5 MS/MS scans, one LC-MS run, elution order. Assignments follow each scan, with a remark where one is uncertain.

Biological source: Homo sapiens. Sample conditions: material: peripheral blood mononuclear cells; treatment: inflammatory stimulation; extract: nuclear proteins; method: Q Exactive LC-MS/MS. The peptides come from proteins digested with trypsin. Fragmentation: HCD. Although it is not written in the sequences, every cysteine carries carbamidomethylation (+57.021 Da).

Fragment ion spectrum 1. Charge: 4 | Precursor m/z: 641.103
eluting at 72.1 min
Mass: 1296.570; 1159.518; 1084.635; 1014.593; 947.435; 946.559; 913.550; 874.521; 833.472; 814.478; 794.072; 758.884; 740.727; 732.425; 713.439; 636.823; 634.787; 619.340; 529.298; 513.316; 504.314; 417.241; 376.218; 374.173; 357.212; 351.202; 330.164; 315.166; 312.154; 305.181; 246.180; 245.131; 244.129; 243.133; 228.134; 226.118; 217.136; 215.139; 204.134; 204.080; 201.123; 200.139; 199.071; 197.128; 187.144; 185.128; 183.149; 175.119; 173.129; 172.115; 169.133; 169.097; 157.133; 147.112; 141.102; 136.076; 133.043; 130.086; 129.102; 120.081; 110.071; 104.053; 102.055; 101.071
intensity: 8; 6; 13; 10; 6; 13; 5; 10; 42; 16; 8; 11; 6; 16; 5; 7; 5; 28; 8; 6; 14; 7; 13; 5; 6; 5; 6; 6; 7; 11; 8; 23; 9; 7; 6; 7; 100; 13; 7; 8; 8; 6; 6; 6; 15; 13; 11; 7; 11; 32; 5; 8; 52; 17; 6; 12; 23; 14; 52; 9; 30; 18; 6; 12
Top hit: MIESLTKDKVQAGDVITIDKATGK
Assignment confidence: high, 99%
Explained peaks: {"217.136": "a2", "129.102": "y1-H2O", "833.472": "y8", "619.340": "y6", "245.131": "b2", "104.053": "imm. M", "147.112": "y1", "732.425": "y7", "504.314": "y5", "130.086": "y1-NH3", "376.218": "y4", "946.559": "y9", "101.071": "imm. Q", "758.884": "b14++", "305.181": "y3", "204.134": "y2", "417.241": "y8++", "312.154": "int(IES-H2O)", "357.212": "int(IDK)", "330.164": "int(IES)", "102.055": "imm. E", "315.166": "int(DKA)", "374.173": "b3"}

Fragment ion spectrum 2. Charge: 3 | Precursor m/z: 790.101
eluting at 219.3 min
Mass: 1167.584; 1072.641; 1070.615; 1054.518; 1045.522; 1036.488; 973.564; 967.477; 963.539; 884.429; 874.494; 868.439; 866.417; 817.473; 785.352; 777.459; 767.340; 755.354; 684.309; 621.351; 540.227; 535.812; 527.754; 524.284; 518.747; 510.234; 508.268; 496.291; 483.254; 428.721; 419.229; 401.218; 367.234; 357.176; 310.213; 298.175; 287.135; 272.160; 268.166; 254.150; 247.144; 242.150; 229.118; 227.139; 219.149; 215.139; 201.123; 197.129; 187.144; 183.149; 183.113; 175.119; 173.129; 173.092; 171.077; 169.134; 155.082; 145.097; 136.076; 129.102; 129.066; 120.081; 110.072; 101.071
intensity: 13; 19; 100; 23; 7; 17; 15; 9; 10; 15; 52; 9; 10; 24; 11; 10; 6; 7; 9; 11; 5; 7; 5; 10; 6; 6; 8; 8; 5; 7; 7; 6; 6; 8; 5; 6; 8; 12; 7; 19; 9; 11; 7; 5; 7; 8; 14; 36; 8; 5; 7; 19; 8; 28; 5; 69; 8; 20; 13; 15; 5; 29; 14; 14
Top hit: TATLHCTVTSLLPVGPVLWFR
Assignment confidence: high, 99%
Explained peaks: {"1070.615": "y9", "169.134": "int(PV-CO)", "874.494": "y7", "197.129": "int(PV)", "120.081": "imm. F", "173.092": "b2", "817.473": "y6", "145.097": "a2", "254.150": "int(PVG)", "175.119": "y1", "884.429": "b8", "973.564": "y8", "110.072": "imm. H", "201.123": "int(TV)", "1167.584": "b11-H2O", "621.351": "y4", "524.284": "b5", "866.417": "b8-H2O", "684.309": "b6", "508.268": "y3", "173.129": "int(TV-CO)", "215.139": "int(TL)", "496.291": "a5", "155.082": "b2-H2O", "187.144": "int(TL-CO)", "535.812": "y9++", "183.113": "int(TV-H2O)", "367.234": "int(LPVG)", "310.213": "int(LPV)", "527.754": "b10-H2O++"}

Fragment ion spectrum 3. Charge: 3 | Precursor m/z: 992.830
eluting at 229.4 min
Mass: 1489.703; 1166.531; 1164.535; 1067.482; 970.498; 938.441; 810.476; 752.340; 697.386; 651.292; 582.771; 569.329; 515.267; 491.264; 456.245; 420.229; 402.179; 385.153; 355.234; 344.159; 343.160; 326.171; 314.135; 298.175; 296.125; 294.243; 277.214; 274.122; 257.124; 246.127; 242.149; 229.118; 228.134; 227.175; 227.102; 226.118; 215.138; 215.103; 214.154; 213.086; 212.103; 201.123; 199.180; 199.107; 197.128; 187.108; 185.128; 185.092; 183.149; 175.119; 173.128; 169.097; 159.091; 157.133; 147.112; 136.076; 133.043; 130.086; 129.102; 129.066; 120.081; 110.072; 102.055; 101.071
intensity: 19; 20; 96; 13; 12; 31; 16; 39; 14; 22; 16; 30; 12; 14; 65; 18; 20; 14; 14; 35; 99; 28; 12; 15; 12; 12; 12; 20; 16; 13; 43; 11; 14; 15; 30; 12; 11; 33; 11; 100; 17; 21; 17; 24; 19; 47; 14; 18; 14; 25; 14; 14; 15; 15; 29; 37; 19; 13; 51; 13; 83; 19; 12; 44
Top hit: DVQLLQLCLQQFPDIPESVTCACLK selected as M+1
Assignment confidence: fairly high, 90%
Explained peaks: {"213.086": "int(PD)", "343.160": "b3", "1164.535": "y10", "120.081": "imm. F", "456.245": "b4", "129.102": "y1-H2O", "187.108": "a2", "101.071": "imm. Q", "242.149": "int(QL)", "752.340": "y6", "215.103": "b2", "938.441": "y8", "227.102": "int(PE)", "569.329": "b5", "147.112": "y1", "326.171": "int(PDI)", "199.107": "int(PE-CO)", "651.292": "y5", "201.123": "int(VT)", "274.122": "int(LC)", "402.179": "int(QLC)", "1489.703": "y13", "133.043": "imm. C(cam)", "420.229": "y3", "185.092": "int(PD-CO)", "199.180": "int(LL-CO)", "257.124": "int(QQ)", "810.476": "b7", "582.771": "y10++", "227.175": "int(LL)", "697.386": "b6", "228.134": "int(VQ)", "173.128": "int(VT-CO)", "355.234": "int(QLL)", "491.264": "y4", "1067.482": "y9", "130.086": "y1-NH3", "246.127": "int(LC-CO)", "970.498": "b8", "515.267": "int(LQLC)", "314.135": "int(PES)", "102.055": "imm. E", "296.125": "int(PES-H2O)", "214.154": "int(QL-CO)", "229.118": "int(DI)"}

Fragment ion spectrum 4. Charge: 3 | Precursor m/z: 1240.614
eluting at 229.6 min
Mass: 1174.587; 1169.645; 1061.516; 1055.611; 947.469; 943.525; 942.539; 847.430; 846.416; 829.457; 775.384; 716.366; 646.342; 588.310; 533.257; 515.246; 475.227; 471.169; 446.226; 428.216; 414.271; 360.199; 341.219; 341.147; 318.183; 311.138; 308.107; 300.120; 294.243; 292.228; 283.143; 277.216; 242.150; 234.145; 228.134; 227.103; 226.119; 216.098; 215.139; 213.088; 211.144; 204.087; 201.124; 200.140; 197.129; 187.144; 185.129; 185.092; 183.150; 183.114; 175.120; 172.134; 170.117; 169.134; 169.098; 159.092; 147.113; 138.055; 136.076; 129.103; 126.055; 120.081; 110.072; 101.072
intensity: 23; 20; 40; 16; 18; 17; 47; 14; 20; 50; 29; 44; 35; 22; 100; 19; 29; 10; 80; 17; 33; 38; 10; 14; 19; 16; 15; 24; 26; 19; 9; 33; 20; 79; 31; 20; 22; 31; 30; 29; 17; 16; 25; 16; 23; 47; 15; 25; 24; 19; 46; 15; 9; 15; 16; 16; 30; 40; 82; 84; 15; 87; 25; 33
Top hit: VKDGPPSLTTICFYAFYNTEQLLNTAEISPDSK
Assignment confidence: fairly high, 90%
Explained peaks: {"533.257": "y5", "120.081": "imm. F", "129.103": "y1-H2O", "136.076": "imm. Y", "446.226": "y4", "234.145": "y2", "1061.516": "y10", "646.342": "y6", "101.072": "imm. Q", "147.113": "y1", "775.384": "y7", "300.120": "int(SPD)", "1174.587": "y11", "846.416": "y8", "515.246": "y5-H2O", "947.469": "y9", "211.144": "b2-NH3", "428.216": "y4-H2O", "341.219": "int(LLN)", "471.169": "int(CFY)"}

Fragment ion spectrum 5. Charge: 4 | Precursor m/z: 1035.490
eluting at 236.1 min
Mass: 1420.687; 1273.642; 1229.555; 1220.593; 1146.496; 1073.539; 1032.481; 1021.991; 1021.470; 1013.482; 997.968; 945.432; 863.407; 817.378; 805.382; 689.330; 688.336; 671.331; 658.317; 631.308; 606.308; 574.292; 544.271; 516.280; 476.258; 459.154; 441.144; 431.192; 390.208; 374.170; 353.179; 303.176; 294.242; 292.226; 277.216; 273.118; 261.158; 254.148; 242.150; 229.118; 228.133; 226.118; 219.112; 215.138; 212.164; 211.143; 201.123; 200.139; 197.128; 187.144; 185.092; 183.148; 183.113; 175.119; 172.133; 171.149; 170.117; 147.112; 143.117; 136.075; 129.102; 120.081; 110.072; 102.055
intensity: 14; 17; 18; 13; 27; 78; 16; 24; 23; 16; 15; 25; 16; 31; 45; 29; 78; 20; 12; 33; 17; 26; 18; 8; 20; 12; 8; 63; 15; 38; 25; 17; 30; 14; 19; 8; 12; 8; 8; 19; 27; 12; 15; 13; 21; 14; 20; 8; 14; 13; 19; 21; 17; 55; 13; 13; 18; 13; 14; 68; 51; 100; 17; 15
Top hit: QVYGLNFASKEEATTFSNAMLFALN(+0.98)IMNSQEGGPSSQR
Assignment confidence: very low, 30%
Also possible: QVYGLNFASKEEATTFSN(+0.98)AMLFALNIMNSQEGGPSSQR - very low, 25%; Q(+0.98)VYGLNFASKEEATTFSNAMLFALNIMNSQEGGPSSQR - very low, 20%; QVYGLN(+0.98)FASKEEATTFSNAMLFALNIMNSQEGGPSSQR - very low, 5%; none of these - very low, 20%
The site of the modification is ambiguous.
Explained peaks, taking the likeliest candidate: {"120.081": "imm. F", "688.336": "y7", "136.075": "imm. Y", "431.192": "b4-NH3", "175.119": "y1", "805.382": "b7-NH3", "374.170": "b3-NH3", "631.308": "y6", "817.378": "y8", "1146.496": "y11", "228.133": "b2", "574.292": "y5", "945.432": "y9", "1021.470": "b19-NH3++", "201.123": "int(LN(+0.98)-CO)", "185.092": "int(PS)", "229.118": "int(LN(+0.98))", "544.271": "b5-NH3", "303.176": "y2", "1032.481": "y10", "219.112": "int(FA)", "390.208": "y3", "102.055": "imm. E", "1420.687": "b13-NH3", "1220.593": "b11-NH3", "261.158": "int(LF)", "658.317": "b6-NH3", "273.118": "int(SNA)", "200.139": "a2"}